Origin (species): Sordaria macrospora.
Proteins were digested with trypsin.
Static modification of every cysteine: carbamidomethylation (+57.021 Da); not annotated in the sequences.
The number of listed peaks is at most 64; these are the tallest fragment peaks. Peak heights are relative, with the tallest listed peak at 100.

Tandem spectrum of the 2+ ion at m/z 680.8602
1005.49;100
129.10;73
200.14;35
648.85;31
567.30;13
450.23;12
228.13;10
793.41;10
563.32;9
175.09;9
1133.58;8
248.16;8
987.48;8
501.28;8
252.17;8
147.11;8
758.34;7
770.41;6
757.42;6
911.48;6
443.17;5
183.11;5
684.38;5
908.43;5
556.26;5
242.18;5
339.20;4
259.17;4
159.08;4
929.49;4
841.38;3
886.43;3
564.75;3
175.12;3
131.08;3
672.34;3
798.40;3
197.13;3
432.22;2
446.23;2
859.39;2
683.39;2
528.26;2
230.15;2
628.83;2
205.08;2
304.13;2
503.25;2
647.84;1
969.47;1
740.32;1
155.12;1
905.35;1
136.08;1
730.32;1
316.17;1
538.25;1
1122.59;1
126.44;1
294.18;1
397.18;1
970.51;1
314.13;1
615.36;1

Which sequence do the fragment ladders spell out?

The precursor sits at m/z 680.8602 with charge 2+, so the neutral mass is 1359.706 Da.

y series, read from the C-terminus, beginning at water plus a proton (19.018):
y1 147.11: +128.09 = K
y2 248.16: +101.05 = T
y 450.23: +202.07 = tentatively A + M, or D + S, order unknown
y 563.32: +113.09 = L/I
y 793.41: +230.09 = tentatively E + T, or M + V, order unknown
y 908.43: +115.02 = D
y 1005.49: +97.06 = P
y 1133.58: +128.09 = K
MH+ exceeds the last y ion by 227.13, corresponding to tentatively A + R, or L/I + N, or Q + V, order unknown

b ladder from the N-terminus, baseline proton = 1.007:
b2 228.13: +227.12 = tentatively A + R, or L/I + N, or Q + V, order unknown
b 798.40: +570.27 = unidentified residues
b 911.48: +113.08 = L/I
Gap from the last b ion to MH+ - H2O: 431.22 = unidentified residues

Reading, N- to C-terminus: (227.12 Da)KPD(230.09 Da)L(202.07 Da)TK (unresolved stretches are given as masses). L is written for L/I.

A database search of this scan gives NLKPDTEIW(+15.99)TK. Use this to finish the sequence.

227.12 Da is NL, whose residues add up to 227.127.
230.09 Da is TE, whose residues add up to 230.090.
202.07 Da is W(+15.99), whose residues add up to 202.074.
Peptide mass: 1359.703 Da (calculated).

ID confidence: probable
Labelled peaks: 1005.49: y8 | 129.10: y1-H2O | 200.14: a2 | 567.30: y9 2+ | 450.23: y3 | 228.13: b2 | 793.41: y6 | 563.32: y4 | 1133.58: y9 | 248.16: y2 | 987.48: y8-H2O | 147.11: y1 | 758.34: int. PDTEIW(+15.99) | 911.48: b8 | 443.17: int. PDTE | 908.43: y7 | 556.26: int. PDTEI | 242.18: int. LK | 339.20: b3-NH3 | 672.34: p-NH3 2+ | 798.40: b7 | 432.22: y3-H2O | 230.15: y2-H2O | 304.13: int. W(+15.99)T | 503.25: y8 2+ | 316.17: int. IW(+15.99) | 314.13: int. PDT